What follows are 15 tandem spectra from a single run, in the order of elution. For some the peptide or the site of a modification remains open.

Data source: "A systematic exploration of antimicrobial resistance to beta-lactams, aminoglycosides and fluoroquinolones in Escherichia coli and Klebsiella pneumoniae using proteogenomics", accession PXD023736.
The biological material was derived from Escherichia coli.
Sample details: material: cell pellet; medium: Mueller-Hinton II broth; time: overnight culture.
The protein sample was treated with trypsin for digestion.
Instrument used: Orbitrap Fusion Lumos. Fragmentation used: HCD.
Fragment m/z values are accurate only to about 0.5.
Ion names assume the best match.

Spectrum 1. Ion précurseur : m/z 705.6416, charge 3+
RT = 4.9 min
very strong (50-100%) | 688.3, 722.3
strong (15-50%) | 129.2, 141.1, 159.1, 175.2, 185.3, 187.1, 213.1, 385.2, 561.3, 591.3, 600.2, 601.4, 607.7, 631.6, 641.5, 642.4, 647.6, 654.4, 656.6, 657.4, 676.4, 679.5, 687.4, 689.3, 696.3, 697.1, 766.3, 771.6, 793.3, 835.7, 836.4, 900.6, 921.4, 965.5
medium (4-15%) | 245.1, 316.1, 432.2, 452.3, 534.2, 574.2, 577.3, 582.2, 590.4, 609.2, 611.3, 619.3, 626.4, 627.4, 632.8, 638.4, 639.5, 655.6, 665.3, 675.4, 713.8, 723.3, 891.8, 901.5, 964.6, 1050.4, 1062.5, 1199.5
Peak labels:
432.2 y3 +ERK
561.3 y4 +E
676.4 y5 +D
1062.5 y8 +EEK
1199.5 y9 +H
600.2 y9^2
713.8 y11^2 +NL
771.6 y12^2 +N[Deamidated]
836.4 y13^2 +E
900.6 y14^2 +E
187.1 b2 +AD
316.1 b3 +E
574.2 b5 +EE
129.2 y1-H2O
159.1 a2
Leading candidate: ADEEEN[Deamidated]NLHEEKDEERK
Confidence: probable, 85%
Alternative assignments: ADEEENN[Deamidated]LHEEKDEERK (outside chance, 10%)
These differ only in where the modification sits.

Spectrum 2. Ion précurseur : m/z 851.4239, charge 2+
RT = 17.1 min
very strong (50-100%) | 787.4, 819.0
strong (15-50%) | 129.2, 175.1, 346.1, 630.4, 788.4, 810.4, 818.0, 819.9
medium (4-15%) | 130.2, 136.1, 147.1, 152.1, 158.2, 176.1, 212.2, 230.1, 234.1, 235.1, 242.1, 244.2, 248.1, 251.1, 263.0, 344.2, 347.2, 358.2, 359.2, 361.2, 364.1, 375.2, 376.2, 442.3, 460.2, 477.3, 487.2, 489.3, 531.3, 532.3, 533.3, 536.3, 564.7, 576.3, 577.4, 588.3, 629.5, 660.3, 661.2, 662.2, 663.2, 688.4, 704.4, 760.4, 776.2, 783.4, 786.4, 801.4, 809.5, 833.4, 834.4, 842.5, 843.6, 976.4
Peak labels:
147.1 y1 +K
234.1 y2 +S
576.3 y5 +TQI
704.4 y6 +K
263.0 b2 +M[Oxidation]D
129.2 y1-H2O
833.4 b7-NH3
Leading candidate: M[Oxidation]DKC[Carbamidomethyl]VEAFKTQISK via the M+1 peak
Confidence: favoured, 75%

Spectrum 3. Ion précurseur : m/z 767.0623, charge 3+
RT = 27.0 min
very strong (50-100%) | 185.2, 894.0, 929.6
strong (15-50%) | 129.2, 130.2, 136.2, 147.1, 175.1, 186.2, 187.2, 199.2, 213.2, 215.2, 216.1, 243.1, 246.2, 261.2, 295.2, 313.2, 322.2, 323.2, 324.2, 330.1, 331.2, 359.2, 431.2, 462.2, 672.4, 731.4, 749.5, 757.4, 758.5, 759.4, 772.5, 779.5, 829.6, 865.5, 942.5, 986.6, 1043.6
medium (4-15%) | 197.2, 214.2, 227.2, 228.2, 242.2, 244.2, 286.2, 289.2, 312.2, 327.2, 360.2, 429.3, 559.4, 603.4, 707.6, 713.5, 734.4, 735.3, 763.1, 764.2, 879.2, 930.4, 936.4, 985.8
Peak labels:
147.1 y1 +K
246.2 y2 +V
462.2 y4 +SE
289.2 y5^2 +D
731.4 y7 +PG
986.6 y9 +RV
1043.6 y10 +G
672.4 y14^2
829.6 y17^2 +DQA
879.2 y18^2 +V
213.2 b2 +LV
327.2 b3 +N
129.2 y1-H2O
185.2 a2
Leading candidate: LVNTNVDQAAAASGRVPGDSEVK via the M+1 peak
Confidence: uncertain, 60%
Alternative assignments: LVNTN[Deamidated]VDQAAAASGRVPGDSEVK (outside chance, 15%); LVNTNVDQ[Deamidated]AAAASGRVPGDSEVK (outside chance, 5%)

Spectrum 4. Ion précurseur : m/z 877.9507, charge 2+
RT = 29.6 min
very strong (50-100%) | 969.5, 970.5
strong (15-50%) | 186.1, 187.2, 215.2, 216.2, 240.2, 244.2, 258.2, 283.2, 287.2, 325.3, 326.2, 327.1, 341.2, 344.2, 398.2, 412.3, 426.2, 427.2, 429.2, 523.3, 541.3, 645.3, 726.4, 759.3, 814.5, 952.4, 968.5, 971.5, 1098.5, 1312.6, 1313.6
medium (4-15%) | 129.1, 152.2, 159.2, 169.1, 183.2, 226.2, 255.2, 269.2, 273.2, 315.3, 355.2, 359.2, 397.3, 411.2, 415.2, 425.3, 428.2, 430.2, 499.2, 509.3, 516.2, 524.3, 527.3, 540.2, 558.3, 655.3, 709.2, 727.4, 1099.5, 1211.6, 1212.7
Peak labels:
244.2 y2 +PK
315.3 y3 +A
429.2 y4 +N
558.3 y5 +Q[Deamidated]
645.3 y6 +S
759.3 y7 +N
969.5 y9 +PI
1098.5 y10 +E
1211.6 y11 +L
1312.6 y12 +T
186.1 b2 +AN
287.2 b3 +T
344.2 b4 +G
129.1 y1-H2O
226.2 y2-H2O
411.2 y4-H2O
412.3 y4-NH3
540.2 y5-H2O
541.3 y5-NH3
952.4 y9-NH3
169.1 b2-NH3
269.2 b3-H2O
326.2 b4-H2O
425.3 b5-H2O
426.2 b5-NH3
527.3 b6-NH3
415.2 a5
516.2 a6
970.5 y9 13C
1099.5 y10 13C
1313.6 y12 13C
Leading candidate: ANTGVTLEPINSQ[Deamidated]NAPK
Confidence: favoured, 65%
Alternative assignments: ANTGVTLEPINSQN[Deamidated]APK (outside chance, 30%)
These differ only in where the modification sits.

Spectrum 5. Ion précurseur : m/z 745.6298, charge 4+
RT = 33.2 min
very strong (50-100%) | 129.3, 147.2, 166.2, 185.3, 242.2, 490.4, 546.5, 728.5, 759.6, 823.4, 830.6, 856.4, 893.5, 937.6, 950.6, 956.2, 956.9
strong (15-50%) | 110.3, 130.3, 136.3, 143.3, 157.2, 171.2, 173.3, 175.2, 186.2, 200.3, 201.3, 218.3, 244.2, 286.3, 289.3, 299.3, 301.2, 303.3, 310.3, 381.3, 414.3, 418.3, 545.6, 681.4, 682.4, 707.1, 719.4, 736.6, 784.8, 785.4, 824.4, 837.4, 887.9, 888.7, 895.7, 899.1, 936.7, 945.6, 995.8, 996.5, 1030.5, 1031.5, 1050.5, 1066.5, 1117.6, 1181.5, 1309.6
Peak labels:
147.2 y1 +K
218.3 y2 +A
289.3 y3 +A
418.3 y4 +E
546.5 y5 +Q
736.6 y6 +W[Trp->Kynurenin]
937.6 y8 +NS
1066.5 y9 +E
1181.5 y10 +D
1309.6 y11 +K
759.6 y13^2 +HA
899.1 y24^3
171.2 b2 +LG
286.3 b3 +D
414.3 b4 +Q
200.3 y2-H2O
719.4 y6-NH3
143.3 a2
823.4 y7 or y22^3
110.3 imm(H)
Leading candidate: LGDQVDGQRPLAVIHAKDENSW[Trp->Kynurenin]QEAAK
Confidence: probable, 90%

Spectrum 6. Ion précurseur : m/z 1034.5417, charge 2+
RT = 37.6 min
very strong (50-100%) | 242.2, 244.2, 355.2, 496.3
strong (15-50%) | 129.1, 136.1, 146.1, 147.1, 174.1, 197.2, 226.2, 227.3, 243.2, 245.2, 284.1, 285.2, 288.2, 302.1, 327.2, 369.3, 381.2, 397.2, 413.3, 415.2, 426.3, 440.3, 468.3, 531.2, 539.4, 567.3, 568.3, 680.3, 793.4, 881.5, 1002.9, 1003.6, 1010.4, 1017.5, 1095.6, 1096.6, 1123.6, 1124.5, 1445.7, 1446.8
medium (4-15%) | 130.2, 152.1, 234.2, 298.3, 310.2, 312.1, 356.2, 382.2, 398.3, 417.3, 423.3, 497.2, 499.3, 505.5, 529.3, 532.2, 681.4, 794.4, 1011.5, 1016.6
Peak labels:
147.1 y1 +K
244.2 y2 +P
531.2 y4 +PW[Trp->Kynurenin]
499.3 b5
1010.4 b12
1123.6 b13 +I
226.2 y2-H2O
417.3 y3-NH3
129.1 a1 or y1-H2O
1124.5 b13 13C
Leading candidate: RAEAAPAATGGGIPGM[Oxidation]LPW[Trp->Kynurenin]PK
Confidence: uncertain, 40%

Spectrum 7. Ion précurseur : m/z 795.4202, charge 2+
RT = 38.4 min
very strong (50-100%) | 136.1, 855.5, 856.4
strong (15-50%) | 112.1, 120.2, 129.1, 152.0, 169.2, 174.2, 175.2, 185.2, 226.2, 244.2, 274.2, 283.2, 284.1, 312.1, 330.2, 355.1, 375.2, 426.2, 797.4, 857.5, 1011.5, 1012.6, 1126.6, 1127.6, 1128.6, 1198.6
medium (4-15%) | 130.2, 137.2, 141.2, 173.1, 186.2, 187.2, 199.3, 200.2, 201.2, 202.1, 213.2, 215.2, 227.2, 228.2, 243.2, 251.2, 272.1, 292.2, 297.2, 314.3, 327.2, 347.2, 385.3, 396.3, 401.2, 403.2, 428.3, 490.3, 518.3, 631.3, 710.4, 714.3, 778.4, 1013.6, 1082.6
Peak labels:
175.2 y1 +R
274.2 y2 +V
855.5 y8
428.3 y8^2
1011.5 y10 +GV
1126.6 y11 +N[Deamidated]
129.1 b2 +AG
292.2 b3 +Y
375.2 b4-H2O
136.1 imm(Y)
Leading candidate: AGYTAN[Deamidated]GVPANISVVR
Confidence: uncertain, 60%

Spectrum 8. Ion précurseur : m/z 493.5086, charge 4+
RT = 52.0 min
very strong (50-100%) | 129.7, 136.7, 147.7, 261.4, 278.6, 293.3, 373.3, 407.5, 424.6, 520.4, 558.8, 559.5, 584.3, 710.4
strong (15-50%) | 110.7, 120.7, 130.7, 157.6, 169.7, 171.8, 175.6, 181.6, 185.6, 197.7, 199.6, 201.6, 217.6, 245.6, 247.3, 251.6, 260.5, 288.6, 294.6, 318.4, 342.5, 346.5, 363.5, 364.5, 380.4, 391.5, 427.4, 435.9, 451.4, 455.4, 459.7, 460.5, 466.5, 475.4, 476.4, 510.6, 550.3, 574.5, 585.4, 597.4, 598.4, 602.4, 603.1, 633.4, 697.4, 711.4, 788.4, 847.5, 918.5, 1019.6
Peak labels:
260.5 y2 +LK
407.5 y3 +F
597.4 y4 +W[Trp->Kynurenin]
710.4 y5 +I
847.5 y6 +H
918.5 y7 +A
1019.6 y8 +T
510.6 y8^2
558.8 y9^2 +P
373.3 y9^3
602.4 y10^2 +S
171.8 b3^2 +M[Oxidation]GH
455.4 b4 +I
584.3 b5 +E
697.4 b6 +L
585.4 b5 13C
711.4 y5 13C
Leading candidate: M[Oxidation]GHIELASPTAHIW[Trp->Kynurenin]FLK
Confidence: probable, 90%

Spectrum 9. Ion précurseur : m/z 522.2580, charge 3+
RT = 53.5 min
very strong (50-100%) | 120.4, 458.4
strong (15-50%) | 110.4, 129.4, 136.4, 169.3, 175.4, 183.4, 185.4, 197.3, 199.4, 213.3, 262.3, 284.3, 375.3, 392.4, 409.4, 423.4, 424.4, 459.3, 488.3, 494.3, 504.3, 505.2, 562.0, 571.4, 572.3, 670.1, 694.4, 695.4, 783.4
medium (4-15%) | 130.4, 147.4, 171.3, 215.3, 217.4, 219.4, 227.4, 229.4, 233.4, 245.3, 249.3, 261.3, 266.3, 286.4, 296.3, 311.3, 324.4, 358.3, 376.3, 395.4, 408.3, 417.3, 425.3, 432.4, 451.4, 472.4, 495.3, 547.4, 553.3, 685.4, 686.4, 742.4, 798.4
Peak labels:
147.4 y1 +K
284.3 y2 +H
571.4 y4 +PW[Trp->Kynurenin]
783.4 y6 +PD
375.3 b3 +M[Oxidation]VQ
488.3 b4 +L
120.4 imm(F)
572.3 y4 13C
Leading candidate: M[Oxidation]VQLFFPDPW[Trp->Kynurenin]HK
Confidence: probable, 85%

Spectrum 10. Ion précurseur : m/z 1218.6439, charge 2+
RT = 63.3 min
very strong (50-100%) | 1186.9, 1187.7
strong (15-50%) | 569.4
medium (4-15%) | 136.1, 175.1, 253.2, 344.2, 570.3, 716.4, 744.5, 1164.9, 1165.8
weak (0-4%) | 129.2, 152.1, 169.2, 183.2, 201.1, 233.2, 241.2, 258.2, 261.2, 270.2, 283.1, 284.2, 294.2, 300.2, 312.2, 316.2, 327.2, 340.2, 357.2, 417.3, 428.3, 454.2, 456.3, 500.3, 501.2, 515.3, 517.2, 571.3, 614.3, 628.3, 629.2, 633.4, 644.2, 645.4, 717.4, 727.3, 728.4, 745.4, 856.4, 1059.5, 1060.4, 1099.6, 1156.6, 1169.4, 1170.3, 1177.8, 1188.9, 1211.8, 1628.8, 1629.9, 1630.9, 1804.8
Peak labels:
175.1 y1 +R
633.4 y5
270.2 b2 +LR
327.2 b3 +G
517.2 b4 +W[Trp->Kynurenin]
645.4 b5 +Q
744.5 b6 +V
1059.5 b9 +PAF
253.2 b2-NH3
500.3 b4-NH3
628.3 b5-NH3
727.3 b6-NH3
716.4 a6
745.4 b6 13C
Leading candidate: LRGW[Trp->Kynurenin]QVPAFTLGGEATDIVVM[Oxidation]R
Confidence: uncertain, 40%

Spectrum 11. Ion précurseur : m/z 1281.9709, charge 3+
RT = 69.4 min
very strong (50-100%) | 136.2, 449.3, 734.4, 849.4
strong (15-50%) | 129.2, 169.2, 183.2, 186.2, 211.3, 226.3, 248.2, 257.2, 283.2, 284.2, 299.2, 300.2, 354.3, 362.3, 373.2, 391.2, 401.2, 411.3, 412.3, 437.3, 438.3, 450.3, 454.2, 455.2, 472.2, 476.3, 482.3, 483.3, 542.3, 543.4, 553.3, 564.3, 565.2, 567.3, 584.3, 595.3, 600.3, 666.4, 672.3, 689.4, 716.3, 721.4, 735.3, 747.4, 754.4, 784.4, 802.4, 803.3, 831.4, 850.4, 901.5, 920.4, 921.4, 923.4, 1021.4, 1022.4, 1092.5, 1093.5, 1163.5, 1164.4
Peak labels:
248.2 y2 +TK
362.3 y3 +N
449.3 y4 +S
564.3 y5 +D
734.4 y7 +GI
849.4 y8 +N[Deamidated]
920.4 y9 +A
1021.4 y10 +T
1092.5 y11 +A
1163.5 y12 +A
391.2 b4
689.4 b7 +LGQ
802.4 b8 +L
901.5 b9 +V
129.2 y1-H2O
716.3 y7-H2O
672.3 b7-NH3
784.4 b8-H2O
831.4 y8-H2O or y17^2
450.3 y4 13C
735.3 y7 13C
803.3 b8 13C
850.4 y8 13C
921.4 y9 13C
1022.4 y10 13C
1093.5 y11 13C
1164.4 y12 13C
Leading candidate: FAGDLGQLVAGQIM[Oxidation]QSPAGKTPQGQALAATAN[Deamidated]GIDSNTK
Confidence: probable, 85%

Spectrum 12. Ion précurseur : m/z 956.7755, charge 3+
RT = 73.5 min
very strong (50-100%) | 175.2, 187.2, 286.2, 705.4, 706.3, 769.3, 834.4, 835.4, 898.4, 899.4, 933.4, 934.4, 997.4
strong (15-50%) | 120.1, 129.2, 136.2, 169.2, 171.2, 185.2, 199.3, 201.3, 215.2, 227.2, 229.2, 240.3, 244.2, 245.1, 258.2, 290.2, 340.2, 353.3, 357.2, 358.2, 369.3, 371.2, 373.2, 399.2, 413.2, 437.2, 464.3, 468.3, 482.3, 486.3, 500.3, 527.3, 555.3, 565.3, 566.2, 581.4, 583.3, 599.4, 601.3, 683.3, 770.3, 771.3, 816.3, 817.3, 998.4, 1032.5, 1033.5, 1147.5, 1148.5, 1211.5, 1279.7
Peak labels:
175.2 y1 +R
290.2 y2 +D
437.2 y3 +F
565.3 y4 +Q
769.3 y6 +GM[Oxidation]
898.4 y7 +E
997.4 y8 +V
1211.5 y10 +DV
187.2 b2 +EG
286.2 b3 +V
399.2 b4 +I
500.3 b5 +T
599.4 b6 +V
482.3 b5-H2O
581.4 b6-H2O
258.2 a3
120.1 imm(F)
770.3 y6 13C
899.4 y7 13C
998.4 y8 13C
Leading candidate: EGVITVEDGTGLQ[Deamidated]DELDVVEGM[Oxidation]QFDR
Confidence: favoured, 65%
Alternative assignments: EGVITVEDGTGLQDELDVVEGM[Oxidation]QFDR via the M+1 peak (outside chance, 20%); EGVITVEDGTGLQDELDVVEGM[Oxidation]Q[Deamidated]FDR (outside chance, 5%)

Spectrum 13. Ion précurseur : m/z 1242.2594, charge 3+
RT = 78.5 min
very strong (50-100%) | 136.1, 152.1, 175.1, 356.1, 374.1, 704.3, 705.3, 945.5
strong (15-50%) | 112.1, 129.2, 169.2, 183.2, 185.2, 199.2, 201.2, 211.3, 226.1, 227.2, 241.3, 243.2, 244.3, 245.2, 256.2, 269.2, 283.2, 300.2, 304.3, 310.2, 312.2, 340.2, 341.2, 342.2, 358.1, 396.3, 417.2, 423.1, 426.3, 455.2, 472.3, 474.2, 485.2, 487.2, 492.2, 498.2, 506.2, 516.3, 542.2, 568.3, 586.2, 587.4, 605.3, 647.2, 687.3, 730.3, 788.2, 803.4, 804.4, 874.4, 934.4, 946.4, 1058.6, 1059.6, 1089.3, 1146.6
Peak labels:
647.2 y6
704.3 y7 +G
803.4 y8 +V
874.4 y9 +A
1058.6 y11 +IA
487.2 b4
586.2 b5 +V
687.3 b6 +T
129.2 y1-H2O
568.3 b5-H2O
245.2 b2 or y4^2
356.1 y3-H2O or b3-H2O
374.1 y3 or b3
945.5 y10 or b8
136.1 imm(Y)
Leading candidate: EDEIVTEEANSNTEEGLNQLATNYIAAVGGTDNLK via the M+2 peak
Confidence: uncertain, 50%
Alternative assignments: EDEIVTEEANSNTEEGLNQLATNYIAAVGGTDN[Deamidated]LK via the M+1 peak (outside chance, 15%); EDEIVTEEANSNTEEGLN[Deamidated]QLATNYIAAVGGTDNLK via the M+1 peak (outside chance, 5%); EDEIVTEEANSNTEEGLNQLATN[Deamidated]YIAAVGGTDNLK via the M+1 peak (outside chance, 5%)
Either deamidation, or the instrument picked a heavier isotope.

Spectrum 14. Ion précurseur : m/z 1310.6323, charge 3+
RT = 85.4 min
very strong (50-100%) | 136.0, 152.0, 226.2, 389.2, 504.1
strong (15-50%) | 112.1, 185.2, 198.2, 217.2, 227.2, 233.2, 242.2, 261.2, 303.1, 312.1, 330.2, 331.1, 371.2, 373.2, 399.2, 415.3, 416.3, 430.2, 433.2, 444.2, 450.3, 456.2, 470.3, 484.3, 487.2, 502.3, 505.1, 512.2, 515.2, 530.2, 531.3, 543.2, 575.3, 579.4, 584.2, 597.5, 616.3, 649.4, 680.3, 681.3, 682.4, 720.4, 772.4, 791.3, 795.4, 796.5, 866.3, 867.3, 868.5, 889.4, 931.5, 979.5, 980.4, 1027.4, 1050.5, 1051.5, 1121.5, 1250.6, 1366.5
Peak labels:
450.3 y3 +W[Trp->Kynurenin]LK
579.4 y4 +E
680.3 y5 +T
795.4 y6 +D
866.3 y7 +A
979.5 y8 +L
1050.5 y9 +A
1121.5 y10 +A
1250.6 y11 +E
373.2 b3 +VLC[Carbamidomethyl]
430.2 b4 +G
543.2 b5 +I
931.5 b9
242.2 y2-H2O
433.2 y3-NH3
185.2 a2
136.0 imm(Y)
681.3 y5 13C
980.4 y8 13C
1051.5 y9 13C
Leading candidate: VLC[Carbamidomethyl]GITADTIM[Oxidation]LQPFPQYDASQVDEAALADTEW[Trp->Kynurenin]LK
Confidence: uncertain, 40%

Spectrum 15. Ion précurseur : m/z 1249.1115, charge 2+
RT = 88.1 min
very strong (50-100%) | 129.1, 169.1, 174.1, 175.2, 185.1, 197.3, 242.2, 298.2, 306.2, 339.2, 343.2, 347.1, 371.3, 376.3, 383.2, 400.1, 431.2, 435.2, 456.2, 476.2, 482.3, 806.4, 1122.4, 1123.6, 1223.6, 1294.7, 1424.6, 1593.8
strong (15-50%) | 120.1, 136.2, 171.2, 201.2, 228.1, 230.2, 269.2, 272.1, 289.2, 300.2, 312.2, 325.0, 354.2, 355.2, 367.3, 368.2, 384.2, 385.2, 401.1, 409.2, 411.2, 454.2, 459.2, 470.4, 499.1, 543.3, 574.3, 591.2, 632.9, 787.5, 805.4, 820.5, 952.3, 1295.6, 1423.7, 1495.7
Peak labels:
175.2 y1 +R
347.1 y3 +TA
476.2 y4 +E
805.4 y7 +LTD
1223.6 y11
1294.7 y12 +A
1423.7 y13 +E
1593.8 y15 +VA
306.2 b2 +W[Trp->Kynurenin]D
435.2 b3 +E
591.2 b5 or y5
120.1 imm(F)
1295.6 y12 13C
Leading candidate: W[Trp->Kynurenin]DEVGVDVVAEATGLFLTDETAR
Confidence: probable, 85%